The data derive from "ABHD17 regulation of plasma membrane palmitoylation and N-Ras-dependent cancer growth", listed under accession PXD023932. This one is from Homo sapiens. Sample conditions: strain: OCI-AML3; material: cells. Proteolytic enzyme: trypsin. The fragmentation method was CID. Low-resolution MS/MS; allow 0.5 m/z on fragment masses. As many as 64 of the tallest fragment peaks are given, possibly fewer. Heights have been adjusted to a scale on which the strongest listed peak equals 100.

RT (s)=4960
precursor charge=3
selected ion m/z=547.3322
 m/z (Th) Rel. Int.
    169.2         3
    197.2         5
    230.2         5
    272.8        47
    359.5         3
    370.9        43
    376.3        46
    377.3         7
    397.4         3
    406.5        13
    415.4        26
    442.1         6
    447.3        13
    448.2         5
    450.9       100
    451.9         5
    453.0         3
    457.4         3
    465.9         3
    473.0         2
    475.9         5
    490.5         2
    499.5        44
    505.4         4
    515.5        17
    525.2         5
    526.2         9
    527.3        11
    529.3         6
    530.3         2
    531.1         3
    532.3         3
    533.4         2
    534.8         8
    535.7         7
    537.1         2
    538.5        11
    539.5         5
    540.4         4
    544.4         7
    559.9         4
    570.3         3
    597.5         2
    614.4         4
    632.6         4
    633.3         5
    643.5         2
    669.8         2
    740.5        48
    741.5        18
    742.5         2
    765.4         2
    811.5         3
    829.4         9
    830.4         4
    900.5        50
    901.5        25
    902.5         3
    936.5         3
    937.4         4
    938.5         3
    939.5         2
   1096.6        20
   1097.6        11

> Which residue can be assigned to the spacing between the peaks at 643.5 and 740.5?
The step is 97.0; proline (P) has residue mass 97.1 and matches it.

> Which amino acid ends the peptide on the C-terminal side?
K, that is, lysine.

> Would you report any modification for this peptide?
Yes, modified as follows: a TMT 6/10/11-plex tag on the N-terminus and a TMT 6/10/11-plex tag on K12.

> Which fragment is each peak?
376.3 is y1, 447.3 is y2, 544.4 is y3, 272.8 is y3(2+), 643.5 is y4, 740.5 is y5, 370.9 is y5(2+), 811.5 is y6, 527.3 is b3, 614.4 is b4, 829.4 is b6, 415.4 is b6(2+), 900.5 is b7, 450.9 is b7(2+), 499.5 is b8(2+), 1096.6 is b9, 406.5 is y6(2+) or b6-H2O(2+), 377.3 is y1 isotope, 448.2 is y2 isotope, 741.5 is y5 isotope, 830.4 is b6 isotope, 901.5 is b7 isotope, 1097.6 is b9 isotope

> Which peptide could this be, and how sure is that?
{"[TMT6plex]-TPVSSQAPVPAK[TMT6plex]": "very strong, 99%"}

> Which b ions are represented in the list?
b3, b4, b6, b7, b8 and b9.

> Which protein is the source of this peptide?
Phosphatidylinositol 3,4,5-trisphosphate 5-phosphatase 1 (INPP5D, Q92835), residues 1108 to 1119.